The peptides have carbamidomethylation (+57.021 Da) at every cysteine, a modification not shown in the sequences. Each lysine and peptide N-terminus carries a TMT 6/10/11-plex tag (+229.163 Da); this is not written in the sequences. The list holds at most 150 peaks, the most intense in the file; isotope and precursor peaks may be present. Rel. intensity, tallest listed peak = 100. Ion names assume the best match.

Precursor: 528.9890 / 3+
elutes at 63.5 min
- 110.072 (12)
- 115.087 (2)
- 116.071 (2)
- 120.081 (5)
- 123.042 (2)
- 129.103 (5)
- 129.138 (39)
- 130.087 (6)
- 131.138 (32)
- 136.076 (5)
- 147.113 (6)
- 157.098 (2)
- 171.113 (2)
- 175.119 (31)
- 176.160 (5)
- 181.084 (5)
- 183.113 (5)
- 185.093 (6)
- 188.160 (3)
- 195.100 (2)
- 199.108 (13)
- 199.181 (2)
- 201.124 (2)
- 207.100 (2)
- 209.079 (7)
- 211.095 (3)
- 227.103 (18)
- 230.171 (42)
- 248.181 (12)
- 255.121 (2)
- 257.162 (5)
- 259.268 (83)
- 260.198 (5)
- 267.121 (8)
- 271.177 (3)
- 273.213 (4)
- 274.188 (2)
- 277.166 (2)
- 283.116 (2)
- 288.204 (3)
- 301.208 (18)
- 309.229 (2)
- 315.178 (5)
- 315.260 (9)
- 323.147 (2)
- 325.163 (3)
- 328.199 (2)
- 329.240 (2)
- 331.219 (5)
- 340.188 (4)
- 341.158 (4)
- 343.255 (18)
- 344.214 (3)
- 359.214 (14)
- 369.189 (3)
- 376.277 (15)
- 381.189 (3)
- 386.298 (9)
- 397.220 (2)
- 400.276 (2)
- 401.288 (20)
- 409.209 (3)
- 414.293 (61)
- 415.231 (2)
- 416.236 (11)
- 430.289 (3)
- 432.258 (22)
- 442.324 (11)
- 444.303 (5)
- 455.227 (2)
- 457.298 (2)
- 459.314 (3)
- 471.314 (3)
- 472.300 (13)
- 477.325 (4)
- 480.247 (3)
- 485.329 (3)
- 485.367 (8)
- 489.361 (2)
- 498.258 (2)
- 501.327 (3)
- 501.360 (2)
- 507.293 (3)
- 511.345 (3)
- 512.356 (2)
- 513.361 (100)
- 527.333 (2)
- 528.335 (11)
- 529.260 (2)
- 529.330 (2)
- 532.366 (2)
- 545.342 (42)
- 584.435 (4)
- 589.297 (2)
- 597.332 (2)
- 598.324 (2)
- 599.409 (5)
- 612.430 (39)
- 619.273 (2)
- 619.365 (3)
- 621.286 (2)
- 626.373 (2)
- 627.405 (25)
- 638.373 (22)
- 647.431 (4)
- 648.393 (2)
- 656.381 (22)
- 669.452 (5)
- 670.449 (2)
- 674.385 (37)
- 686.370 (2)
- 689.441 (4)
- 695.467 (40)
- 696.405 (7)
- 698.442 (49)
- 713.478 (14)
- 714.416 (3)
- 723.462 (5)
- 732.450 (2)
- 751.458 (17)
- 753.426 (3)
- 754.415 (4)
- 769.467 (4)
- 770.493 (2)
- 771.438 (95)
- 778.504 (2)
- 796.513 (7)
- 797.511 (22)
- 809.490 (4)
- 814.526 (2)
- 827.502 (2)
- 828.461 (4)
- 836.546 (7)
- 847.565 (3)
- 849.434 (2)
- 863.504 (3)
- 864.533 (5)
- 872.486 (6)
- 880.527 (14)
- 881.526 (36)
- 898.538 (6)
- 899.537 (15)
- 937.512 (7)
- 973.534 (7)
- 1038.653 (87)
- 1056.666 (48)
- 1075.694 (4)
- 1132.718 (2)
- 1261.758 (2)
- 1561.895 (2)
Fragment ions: y_1 at 175.119, y_2 at 274.188, y_4 at 432.258, y_5 at 545.342, y_6 at 674.385, y_7 at 771.438, y_8 at 872.486, y_9 at 973.534, b_1 at 301.208, b_2 at 414.293, b_3 at 513.361, b_4 at 612.430, b_5 at 713.478, b_6 at 814.526, y_2-NH3 at 257.162, y_3-NH3 at 328.199, y_4-NH3 at 415.231, y_5-H2O at 527.333, y_6-H2O at 656.381, y_7-H2O at 753.426, y_7-NH3 at 754.415, b_5-H2O at 695.467, b_6-H2O at 796.513, a_1 at 273.213, a_2 at 386.298, a_3 at 485.367, a_4 at 584.435, internal-AV at 171.113, internal-VT-H2O at 183.113, internal-TP at 199.108, internal-VT at 201.124, internal-PE at 227.103, internal-PEI at 340.188, internal-PEISA at 498.258, whole tag at 230.171, reporter at 129.138, reporter at 131.138
Best hit: AIVVTTPEISAVR (high)
Protein: Septum site-determining protein MinD (minD, Q01464) | Position in protein: 139-151 | Observed mass: 1583.945 Da

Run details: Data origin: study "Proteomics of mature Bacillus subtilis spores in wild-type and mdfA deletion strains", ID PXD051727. The specimen is from Bacillus subtilis PY79. Proteins were digested with trypsin. The instrument used was Orbitrap Fusion.